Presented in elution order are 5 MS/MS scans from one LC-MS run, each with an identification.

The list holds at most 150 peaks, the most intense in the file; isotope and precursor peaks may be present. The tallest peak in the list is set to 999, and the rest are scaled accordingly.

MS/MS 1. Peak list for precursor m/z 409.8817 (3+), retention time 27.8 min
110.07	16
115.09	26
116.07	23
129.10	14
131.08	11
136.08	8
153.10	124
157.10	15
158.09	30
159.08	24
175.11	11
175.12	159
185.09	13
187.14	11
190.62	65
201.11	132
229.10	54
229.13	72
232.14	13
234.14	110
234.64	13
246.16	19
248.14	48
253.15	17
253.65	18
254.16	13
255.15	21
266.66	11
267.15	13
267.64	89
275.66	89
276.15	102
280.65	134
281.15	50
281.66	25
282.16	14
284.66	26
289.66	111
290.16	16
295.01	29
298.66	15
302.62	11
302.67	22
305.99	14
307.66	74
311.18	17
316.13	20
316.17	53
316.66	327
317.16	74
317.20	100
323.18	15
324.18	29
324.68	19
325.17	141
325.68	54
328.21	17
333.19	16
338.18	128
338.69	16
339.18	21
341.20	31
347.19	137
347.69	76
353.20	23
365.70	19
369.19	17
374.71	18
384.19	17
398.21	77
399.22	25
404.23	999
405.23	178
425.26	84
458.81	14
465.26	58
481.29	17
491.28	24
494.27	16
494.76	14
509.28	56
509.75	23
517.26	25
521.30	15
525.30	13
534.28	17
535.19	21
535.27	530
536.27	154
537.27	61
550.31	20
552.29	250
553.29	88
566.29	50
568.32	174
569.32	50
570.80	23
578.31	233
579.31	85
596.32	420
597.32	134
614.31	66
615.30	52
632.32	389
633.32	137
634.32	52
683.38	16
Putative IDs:
1. SPRGPTPMSAAR, confident, 99%
Taxon: Homo sapiens
Ions assigned: int SA-CO 131.08, a2 157.10, y1-NH3 158.09, int SA 159.08, y1 175.12, b2 185.09, int PM-CO 201.11, int PM 229.10, y2-NH3 229.13, y2 246.16, b5^2 248.14, int PR 254.16, b6-H2O^2 289.66, b6-H2O^2 isotope 290.16, b6^2 298.66, y6-H2O^2 307.66, int PMS 316.13, y6^2 316.66, y6^2 isotope 317.16, y3 317.20, b3-H2O 323.18, b7-H2O^2 338.18, b7-H2O^2 isotope 338.69, b3 341.20, b7^2 347.19, b7^2 isotope 347.69, b4 398.21, b4 isotope 399.22, y4 404.23, y4 isotope 405.23, int PRGPT 509.28, y5-H2O 517.26, y5 535.27, y5 isotope 536.27, y5 2nd isotope 537.27, a6 568.32, a6 isotope 569.32, y11^2 570.80, b6-H2O 578.31, b6-H2O isotope 579.31, b6 596.32, b6 isotope 597.32, y6-H2O 614.31, y6-NH3 615.30, y6 632.32, y6 isotope 633.32, y6 2nd isotope 634.32

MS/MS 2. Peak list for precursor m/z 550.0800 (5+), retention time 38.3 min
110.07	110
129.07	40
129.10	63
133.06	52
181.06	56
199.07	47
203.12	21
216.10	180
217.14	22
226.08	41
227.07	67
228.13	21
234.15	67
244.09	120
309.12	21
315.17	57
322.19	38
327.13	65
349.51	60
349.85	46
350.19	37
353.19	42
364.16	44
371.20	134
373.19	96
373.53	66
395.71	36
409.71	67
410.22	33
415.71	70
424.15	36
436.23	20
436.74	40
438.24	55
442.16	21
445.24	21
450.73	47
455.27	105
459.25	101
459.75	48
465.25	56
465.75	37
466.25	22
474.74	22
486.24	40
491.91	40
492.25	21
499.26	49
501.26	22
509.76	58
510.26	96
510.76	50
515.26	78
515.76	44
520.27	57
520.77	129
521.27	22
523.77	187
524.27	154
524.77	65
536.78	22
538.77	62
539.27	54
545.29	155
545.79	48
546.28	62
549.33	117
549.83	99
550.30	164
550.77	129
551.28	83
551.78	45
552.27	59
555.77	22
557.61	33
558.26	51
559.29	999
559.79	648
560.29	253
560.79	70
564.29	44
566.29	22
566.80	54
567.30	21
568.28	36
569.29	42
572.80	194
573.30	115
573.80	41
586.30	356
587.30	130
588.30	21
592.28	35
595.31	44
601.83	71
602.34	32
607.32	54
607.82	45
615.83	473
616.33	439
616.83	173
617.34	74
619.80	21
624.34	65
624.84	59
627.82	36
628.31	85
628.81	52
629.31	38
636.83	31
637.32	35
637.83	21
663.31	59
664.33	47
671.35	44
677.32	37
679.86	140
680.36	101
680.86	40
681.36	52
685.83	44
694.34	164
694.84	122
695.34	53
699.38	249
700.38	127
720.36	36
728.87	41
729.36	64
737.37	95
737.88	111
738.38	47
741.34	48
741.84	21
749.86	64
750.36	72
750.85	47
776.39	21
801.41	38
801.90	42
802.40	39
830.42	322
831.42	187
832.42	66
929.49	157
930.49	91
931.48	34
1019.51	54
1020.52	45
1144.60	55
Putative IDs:
1. [Acetyl]-GLKDPEHVEALQDQSQVMLSQHSK, fairly confident, 90%
Taxon: Homo sapiens
Ions assigned: H immonium 110.07, y1-H2O 129.10, y2 234.15, int SQV 315.17, y6^2 350.19, y9^3 353.19, int PEH 364.16, y3 371.20, y7^2 415.71, b4-H2O 438.24, b8-H2O^2 450.73, y8^2 465.25, y8^2 isotope 465.75, y8^2 2nd isotope 466.25, y4 499.26, b9-H2O^2 515.26, b9-H2O^2 isotope 515.76, y9-H2O^2 520.27, y9-NH3^2 520.77, y9-NH3^2 isotope 521.27, y10-NH3^2 564.29, y5-H2O 568.28, y10^2 572.80, y10^2 isotope 573.30, y10^2 2nd isotope 573.80, y5 586.30, y5 isotope 587.30, y5 2nd isotope 588.30, int PEHVE 592.28, b11-H2O^2 607.32, b11-H2O^2 isotope 607.82, y11-H2O^2 627.82, y11-NH3^2 628.31, y11-NH3^2 isotope 628.81, y11-NH3^2 2nd isotope 629.31, y11^2 636.83, int PEHVEA 663.31, b6-H2O 664.33, b12-H2O^2 671.35, y12-NH3^2 685.83, y12^2 694.34, y12^2 isotope 694.84, y12^2 2nd isotope 695.34, y6 699.38, y6 isotope 700.38, b13-H2O^2 728.87, b13-NH3^2 729.36, b13^2 737.88, b13^2 isotope 738.38, y13-NH3^2 749.86, y13-NH3^2 isotope 750.36, y13-NH3^2 2nd isotope 750.85, b7-H2O 801.41, b14^2 801.90, b14^2 isotope 802.40, y7 830.42, y7 isotope 831.42, y7 2nd isotope 832.42, y8 929.49, y8 isotope 930.49, y10 1144.60

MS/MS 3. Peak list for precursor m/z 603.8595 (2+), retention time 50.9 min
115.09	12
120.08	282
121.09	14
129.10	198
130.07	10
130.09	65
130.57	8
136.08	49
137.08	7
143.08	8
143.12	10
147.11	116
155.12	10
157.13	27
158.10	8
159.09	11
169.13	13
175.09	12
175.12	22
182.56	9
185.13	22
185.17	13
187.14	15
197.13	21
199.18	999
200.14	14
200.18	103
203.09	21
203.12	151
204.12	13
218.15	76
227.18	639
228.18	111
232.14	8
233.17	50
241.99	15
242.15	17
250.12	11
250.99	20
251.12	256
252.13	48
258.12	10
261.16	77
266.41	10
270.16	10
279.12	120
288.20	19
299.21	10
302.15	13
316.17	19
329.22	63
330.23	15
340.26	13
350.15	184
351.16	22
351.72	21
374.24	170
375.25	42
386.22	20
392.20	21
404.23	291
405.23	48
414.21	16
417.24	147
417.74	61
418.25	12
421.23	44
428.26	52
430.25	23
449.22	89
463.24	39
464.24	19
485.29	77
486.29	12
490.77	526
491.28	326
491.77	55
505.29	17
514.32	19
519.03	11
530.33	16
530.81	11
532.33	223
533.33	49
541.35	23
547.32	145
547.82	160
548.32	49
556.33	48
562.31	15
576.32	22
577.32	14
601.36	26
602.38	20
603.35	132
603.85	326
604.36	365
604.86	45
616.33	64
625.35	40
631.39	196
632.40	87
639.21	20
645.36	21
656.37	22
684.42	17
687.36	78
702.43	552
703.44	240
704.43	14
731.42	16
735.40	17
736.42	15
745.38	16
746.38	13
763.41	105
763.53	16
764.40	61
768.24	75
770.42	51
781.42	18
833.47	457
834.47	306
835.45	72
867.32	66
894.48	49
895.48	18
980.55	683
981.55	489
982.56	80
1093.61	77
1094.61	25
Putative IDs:
1. LLFMAVKWAK, confident, 99%
Taxon: Homo sapiens
Ions assigned: F immonium 120.08, F immonium isotope 121.09, y1-H2O 129.10, y1-NH3 130.09, y1 147.11, W immonium 159.09, int MA-CO 175.09, a2 199.18, y2-H2O 200.14, a2 isotope 200.18, int MA 203.09, y2 218.15, b2 227.18, b2 isotope 228.18, int LF-CO 233.17, int FM-CO 251.12, int FM-CO isotope 252.13, int WA 258.12, int LF 261.16, int FM 279.12, int AVK 299.21, int MAV 302.15, int FMA 350.15, int FMA isotope 351.16, y6^2 351.72, b3 374.24, b3 isotope 375.25, y3-H2O 386.22, int LFM 392.20, y3 404.23, y3 isotope 405.23, y7^2 417.24, y7^2 isotope 417.74, int MAVK 430.25, int FMAV 449.22, int LFMA 463.24, int LFMA isotope 464.24, int AVKW 485.29, int AVKW isotope 486.29, y8^2 490.77, y8^2 isotope 491.28, y8^2 2nd isotope 491.77, b4 505.29, y4-H2O 514.32, b9^2 530.81, y4 532.33, y4 isotope 533.33, y9^2 547.32, y9^2 isotope 547.82, y9^2 2nd isotope 548.32, b5 576.32, prec^2 603.85, prec^2 isotope 604.36, prec^2 2nd isotope 604.86, y5 631.39, y5 isotope 632.40, y6 702.43, y6 isotope 703.44, y6 2nd isotope 704.43, y7 833.47, y7 isotope 834.47, y8 980.55, y8 isotope 981.55, y8 2nd isotope 982.56

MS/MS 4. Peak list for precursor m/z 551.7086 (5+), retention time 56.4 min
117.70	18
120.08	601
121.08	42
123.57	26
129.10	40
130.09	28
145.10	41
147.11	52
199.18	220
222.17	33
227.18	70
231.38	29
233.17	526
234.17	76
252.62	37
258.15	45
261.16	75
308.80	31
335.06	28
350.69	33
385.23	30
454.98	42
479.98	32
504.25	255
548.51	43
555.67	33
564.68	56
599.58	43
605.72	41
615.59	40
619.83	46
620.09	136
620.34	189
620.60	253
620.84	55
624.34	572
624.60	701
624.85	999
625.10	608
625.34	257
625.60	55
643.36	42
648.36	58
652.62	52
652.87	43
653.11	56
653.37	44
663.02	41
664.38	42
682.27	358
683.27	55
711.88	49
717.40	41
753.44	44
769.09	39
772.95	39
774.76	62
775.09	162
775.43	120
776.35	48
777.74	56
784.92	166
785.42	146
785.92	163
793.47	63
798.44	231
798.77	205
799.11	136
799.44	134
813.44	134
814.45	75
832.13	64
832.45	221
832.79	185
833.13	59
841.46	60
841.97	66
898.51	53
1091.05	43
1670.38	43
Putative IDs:
1. FITAERIELLFFRKTIGNTPMEK, fairly confident, 90%
Taxon: Homo sapiens
Ions assigned: F immonium 120.08, F immonium isotope 121.08, y1-H2O 129.10, y1-NH3 130.09, y1 147.11, a2 233.17, a2 isotope 234.17, y4^2 252.62, y2-H2O 258.15, b2 261.16, b6-H2O^2 350.69, y4 504.25, b18^3 717.40, y19^3 774.76, y19^3 isotope 775.09, y19^3 2nd isotope 775.43, y7 776.35, y13^2 784.92, y13^2 isotope 785.42, y13^2 2nd isotope 785.92, y20^3 798.44, y20^3 isotope 798.77, y20^3 2nd isotope 799.11, y20^3 3rd isotope 799.44, y21^3 832.13, y14-H2O^2 832.45, y14^2 841.46, y14^2 isotope 841.97

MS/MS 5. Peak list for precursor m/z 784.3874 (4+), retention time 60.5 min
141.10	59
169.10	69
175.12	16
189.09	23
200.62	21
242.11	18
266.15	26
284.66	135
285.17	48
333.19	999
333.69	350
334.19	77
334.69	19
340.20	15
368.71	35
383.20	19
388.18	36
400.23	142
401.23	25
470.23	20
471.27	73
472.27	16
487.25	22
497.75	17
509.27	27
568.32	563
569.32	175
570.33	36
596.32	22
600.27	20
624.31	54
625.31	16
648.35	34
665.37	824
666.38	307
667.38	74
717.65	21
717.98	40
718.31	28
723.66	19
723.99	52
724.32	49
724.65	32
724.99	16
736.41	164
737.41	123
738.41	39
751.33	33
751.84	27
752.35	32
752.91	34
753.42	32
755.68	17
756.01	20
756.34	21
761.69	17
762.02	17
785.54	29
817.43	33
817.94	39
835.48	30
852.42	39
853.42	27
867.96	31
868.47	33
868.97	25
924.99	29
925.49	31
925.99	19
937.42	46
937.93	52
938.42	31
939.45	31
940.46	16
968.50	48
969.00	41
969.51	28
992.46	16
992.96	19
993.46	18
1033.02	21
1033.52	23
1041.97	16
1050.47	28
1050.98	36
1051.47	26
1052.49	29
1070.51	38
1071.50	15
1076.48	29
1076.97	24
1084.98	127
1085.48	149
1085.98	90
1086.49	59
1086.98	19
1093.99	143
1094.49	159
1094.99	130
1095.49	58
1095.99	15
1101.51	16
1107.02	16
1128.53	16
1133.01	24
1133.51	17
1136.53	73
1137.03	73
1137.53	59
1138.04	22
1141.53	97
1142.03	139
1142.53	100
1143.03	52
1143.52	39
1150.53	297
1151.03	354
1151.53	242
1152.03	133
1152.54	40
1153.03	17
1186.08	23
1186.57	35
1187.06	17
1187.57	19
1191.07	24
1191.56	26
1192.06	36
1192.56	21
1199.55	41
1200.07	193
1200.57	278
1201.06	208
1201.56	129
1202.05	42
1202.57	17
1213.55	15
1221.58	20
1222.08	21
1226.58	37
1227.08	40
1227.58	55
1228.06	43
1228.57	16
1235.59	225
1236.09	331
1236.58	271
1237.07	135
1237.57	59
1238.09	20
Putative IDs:
1. STAQVHLDSMESNTESRPESLVAPPAPAGR, confident, 99%
Taxon: Homo sapiens
Ions assigned: int AP-CO 141.10, int AP 169.10, y1 175.12, b2 189.09, y4^2 200.62, b3-H2O 242.11, int APP 266.15, y6^2 284.66, y3-H2O 285.17, y7^2 333.19, y7^2 isotope 333.69, y7^2 2nd isotope 334.19, y7^2 3rd isotope 334.69, y8^2 368.71, y4-NH3 383.20, b4 388.18, y4 400.23, y4 isotope 401.23, b9^2 470.23, y5 471.27, y5 isotope 472.27, b5 487.25, y6 568.32, y6 isotope 569.32, y6 2nd isotope 570.33, a6 596.32, b11^2 600.27, b6 624.31, b6 isotope 625.31, y7-NH3 648.35, y7 665.37, y7 isotope 666.38, y7 2nd isotope 667.38, y8 736.41, b14^2 751.33, b14^2 isotope 751.84, y15^2 752.91, y16^2 817.43, y16^2 isotope 817.94, y9 835.48, b8 852.42, b8 isotope 853.42, y17^2 867.96, y17^2 isotope 868.47, y17^2 2nd isotope 868.97, y18^2 924.99, y18^2 isotope 925.49, y18^2 2nd isotope 925.99, b17^2 937.42, b17^2 isotope 937.93, b17^2 2nd isotope 938.42, b9 939.45, b9 isotope 940.46, y19^2 968.50, y19^2 isotope 969.00, y19^2 2nd isotope 969.51, y20^2 1033.02, y20^2 isotope 1033.52, b19^2 1050.47, b19^2 isotope 1050.98, b19^2 2nd isotope 1051.47, b10-H2O 1052.49, b10 1070.51, b10 isotope 1071.50, b20-H2O^2 1084.98, b20-H2O^2 isotope 1085.48, b20-H2O^2 2nd isotope 1085.98, b20-H2O^2 3rd isotope 1086.49, b20^2 1093.99, b20^2 isotope 1094.49, b20^2 2nd isotope 1094.99, b20^2 3rd isotope 1095.49, b21-H2O^2 1141.53, b21-H2O^2 isotope 1142.03, b21-H2O^2 2nd isotope 1142.53, b21-H2O^2 3rd isotope 1143.03, b21^2 1150.53, b21^2 isotope 1151.03, b21^2 2nd isotope 1151.53, b21^2 3rd isotope 1152.03, b11 1199.55, b22^2 1200.07, b22^2 isotope 1200.57, b22^2 2nd isotope 1201.06, b22^2 3rd isotope 1201.56, b23-H2O^2 1226.58, b23-H2O^2 isotope 1227.08, b23-H2O^2 2nd isotope 1227.58, b23^2 1235.59, b23^2 isotope 1236.09, b23^2 2nd isotope 1236.58, b23^2 3rd isotope 1237.07

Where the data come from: The biological source of the sample is Homo sapiens. The proteins were cleaved with trypsin. The method of fragmentation was HCD.